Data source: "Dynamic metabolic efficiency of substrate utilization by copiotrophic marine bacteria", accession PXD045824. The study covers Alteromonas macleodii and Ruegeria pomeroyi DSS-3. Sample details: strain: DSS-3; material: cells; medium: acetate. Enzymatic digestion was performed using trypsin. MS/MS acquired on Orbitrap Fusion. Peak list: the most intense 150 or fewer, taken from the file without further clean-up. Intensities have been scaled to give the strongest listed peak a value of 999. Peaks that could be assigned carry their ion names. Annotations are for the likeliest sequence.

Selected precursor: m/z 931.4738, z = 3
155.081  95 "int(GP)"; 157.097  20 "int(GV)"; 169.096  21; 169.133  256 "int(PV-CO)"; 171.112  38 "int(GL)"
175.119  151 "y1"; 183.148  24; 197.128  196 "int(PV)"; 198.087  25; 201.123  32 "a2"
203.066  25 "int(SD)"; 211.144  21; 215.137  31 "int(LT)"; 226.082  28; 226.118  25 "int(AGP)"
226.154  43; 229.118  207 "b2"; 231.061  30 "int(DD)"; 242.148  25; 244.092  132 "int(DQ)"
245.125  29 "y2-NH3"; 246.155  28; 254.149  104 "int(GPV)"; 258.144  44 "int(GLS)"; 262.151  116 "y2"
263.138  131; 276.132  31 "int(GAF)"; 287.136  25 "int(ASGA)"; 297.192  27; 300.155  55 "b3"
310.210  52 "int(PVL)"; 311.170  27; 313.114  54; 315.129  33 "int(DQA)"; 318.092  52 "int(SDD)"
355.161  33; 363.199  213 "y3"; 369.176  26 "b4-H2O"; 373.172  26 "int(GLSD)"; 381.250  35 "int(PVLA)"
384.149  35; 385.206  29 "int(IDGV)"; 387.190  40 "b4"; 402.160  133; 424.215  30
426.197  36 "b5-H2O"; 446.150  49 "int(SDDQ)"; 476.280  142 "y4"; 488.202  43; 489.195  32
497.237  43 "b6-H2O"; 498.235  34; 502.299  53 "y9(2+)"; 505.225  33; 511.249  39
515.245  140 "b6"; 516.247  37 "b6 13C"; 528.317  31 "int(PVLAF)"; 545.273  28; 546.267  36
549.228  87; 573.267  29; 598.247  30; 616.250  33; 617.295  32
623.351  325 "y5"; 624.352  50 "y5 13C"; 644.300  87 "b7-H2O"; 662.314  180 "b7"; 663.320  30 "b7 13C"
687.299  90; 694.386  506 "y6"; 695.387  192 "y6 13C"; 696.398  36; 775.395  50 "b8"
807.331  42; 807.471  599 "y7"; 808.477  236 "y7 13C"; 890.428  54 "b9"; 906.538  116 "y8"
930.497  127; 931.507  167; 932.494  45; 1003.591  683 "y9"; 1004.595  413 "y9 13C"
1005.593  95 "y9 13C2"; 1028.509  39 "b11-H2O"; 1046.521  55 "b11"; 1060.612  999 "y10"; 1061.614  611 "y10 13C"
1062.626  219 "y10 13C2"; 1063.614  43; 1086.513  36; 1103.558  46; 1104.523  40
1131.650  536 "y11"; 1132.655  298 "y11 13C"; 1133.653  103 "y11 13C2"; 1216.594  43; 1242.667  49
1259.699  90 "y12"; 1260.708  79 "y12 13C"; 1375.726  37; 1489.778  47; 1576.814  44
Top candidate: LDASGAFIDGVGLSDDQAGPVLAFLTSR (prob. 99%)
PTMs: none
Formula: C123H194N32O42
Theoretical neutral mass: 2791.4028 Da
Bond coverage: 20 of 27
Protein: Histidine--tRNA ligase (hisS, Q5LVN3)
Residues: 224-251
Precursor neutral mass: 2791.400 Da